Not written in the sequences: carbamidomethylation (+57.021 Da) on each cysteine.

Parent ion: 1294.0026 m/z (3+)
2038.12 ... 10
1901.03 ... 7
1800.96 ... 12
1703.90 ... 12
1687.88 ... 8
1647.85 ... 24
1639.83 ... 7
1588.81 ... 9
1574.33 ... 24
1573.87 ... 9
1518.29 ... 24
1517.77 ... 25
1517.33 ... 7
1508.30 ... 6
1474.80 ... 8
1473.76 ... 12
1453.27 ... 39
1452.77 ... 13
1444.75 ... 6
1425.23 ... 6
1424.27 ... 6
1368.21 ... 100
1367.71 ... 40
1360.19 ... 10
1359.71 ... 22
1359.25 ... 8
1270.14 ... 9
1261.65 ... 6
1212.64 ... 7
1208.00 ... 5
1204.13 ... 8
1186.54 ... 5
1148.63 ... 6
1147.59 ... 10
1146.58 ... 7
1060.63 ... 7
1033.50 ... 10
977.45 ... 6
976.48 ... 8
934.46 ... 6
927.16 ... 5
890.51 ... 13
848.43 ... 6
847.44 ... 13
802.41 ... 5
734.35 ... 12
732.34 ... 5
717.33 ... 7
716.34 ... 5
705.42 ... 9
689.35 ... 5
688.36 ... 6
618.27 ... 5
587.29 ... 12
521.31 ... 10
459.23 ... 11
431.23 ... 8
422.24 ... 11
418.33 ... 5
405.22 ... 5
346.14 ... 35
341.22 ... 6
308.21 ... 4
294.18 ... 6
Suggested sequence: MDVLQFLEGIPVDESAVHVLVDNNGQGLGQALVQFK
Estimated confidence: 0.99
Next best: none
Formula: C173H275N45O54S | Precursor error: -0.4 ppm | Share of listed intensity explained: 59% | Backbone bonds with an ion: 18 of 35 | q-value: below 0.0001 | Observed mass: 3878.986 Da
Labelled peaks: 294.18 is y(2), 341.22 is int(VLQ), 346.14 is b(3), 405.22 is y(3)-NH3, 422.24 is y(3), 431.23 is a(4), 459.23 is b(4), 521.31 is y(4), 587.29 is b(5), 705.42 is y(6), 716.34 is b(6)-H2O, 717.33 is b(6)-NH3, 734.35 is b(6), 847.44 is b(7), 890.51 is y(8), 976.48 is b(8), 1033.50 is b(9), 1060.63 is y(10), 1146.58 is b(10), 1204.13 is b(22)++, 1367.71 is y(26)++, 1368.21 is y(26)++ 13C, 1424.27 is y(27)++, 1452.77 is y(28)++, 1453.27 is y(28)++ 13C, 1473.76 is y(14), 1508.30 is y(29)-H2O++, 1588.81 is y(15), 1687.88 is y(16), 1800.96 is y(17)

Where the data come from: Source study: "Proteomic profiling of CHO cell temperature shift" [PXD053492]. Sampled organism(s): Cricetulus griseus. The study asks how lowering culture temperature changes the proteome of a monoclonal antibody-producing CHO-K1 cell line. Shake-flask cultures were grown at 37 °C, and after 48 h some flasks were shifted to 31 °C while the others stayed at 37 °C. Cells were sampled for label-free LC-MS/MS proteomics. The sample: strain: CHO-K1 (monoclonal antibody producing); material: cells; medium: SFM-II; treatment: 37 °C (no shift). Digestion enzyme: trypsin. For these measurements the instrument was Orbitrap Eclipse and fragmentation was done by HCD.